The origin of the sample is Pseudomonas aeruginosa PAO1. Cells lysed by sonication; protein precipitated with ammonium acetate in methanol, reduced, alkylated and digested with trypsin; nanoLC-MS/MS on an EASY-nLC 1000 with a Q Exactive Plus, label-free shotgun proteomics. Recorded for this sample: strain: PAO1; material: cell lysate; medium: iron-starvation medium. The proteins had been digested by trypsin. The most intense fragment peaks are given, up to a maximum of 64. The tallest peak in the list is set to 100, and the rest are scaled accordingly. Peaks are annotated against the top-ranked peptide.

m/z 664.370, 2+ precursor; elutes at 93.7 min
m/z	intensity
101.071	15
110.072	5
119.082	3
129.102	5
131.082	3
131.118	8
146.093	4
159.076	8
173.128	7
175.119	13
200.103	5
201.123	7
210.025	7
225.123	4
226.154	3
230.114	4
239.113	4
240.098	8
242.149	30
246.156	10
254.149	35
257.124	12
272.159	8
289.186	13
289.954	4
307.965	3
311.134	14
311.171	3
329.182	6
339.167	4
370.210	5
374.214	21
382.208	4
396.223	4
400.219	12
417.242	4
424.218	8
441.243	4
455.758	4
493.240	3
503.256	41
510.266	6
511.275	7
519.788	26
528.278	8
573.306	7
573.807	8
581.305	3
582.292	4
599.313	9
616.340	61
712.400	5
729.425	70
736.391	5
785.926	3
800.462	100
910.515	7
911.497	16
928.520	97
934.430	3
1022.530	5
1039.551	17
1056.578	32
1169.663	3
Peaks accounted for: 175.119 is y1, 246.156 is y2, 374.214 is y3, 503.256 is y4, 616.340 is y5, 729.425 is y6, 800.462 is y7, 928.520 is y8, 1056.578 is y9, 1169.663 is y10, 159.076 is b2, 272.159 is b3, 400.219 is b4, 528.278 is b5, 599.313 is b6, 712.400 is b7, 910.515 is y8-H2O, 911.497 is y8-NH3, 455.758 is y8-H2O(2+), 1039.551 is y9-NH3, 519.788 is y9-H2O(2+), 254.149 is b3-H2O, 382.208 is b4-H2O, 510.266 is b5-H2O, 581.305 is b6-H2O, 582.292 is b6-NH3, 131.082 is a2, 173.128 is internal SL-CO, 200.103 is internal QA, 201.123 is internal SL, 242.149 is internal LQ, 257.124 is internal QQ, 311.171 is internal SLQ-H2O, 329.182 is internal SLQ, 370.210 is internal LQQ, 441.243 is internal LQQA, 101.071 is imm(Q)
Ranking:
1. ASLQQALLEQAR (secure)
Modifications: none
Elemental formula: C56H98N18O19
Explained intensity: 83%
Cleavages seen: 10 of 11
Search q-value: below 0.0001
Protein: Probable FAD-dependent monooxygenase (PA3328, Q9HYR7)
Protein positions: 107-118
Residues whose order the peaks leave open: A1-S2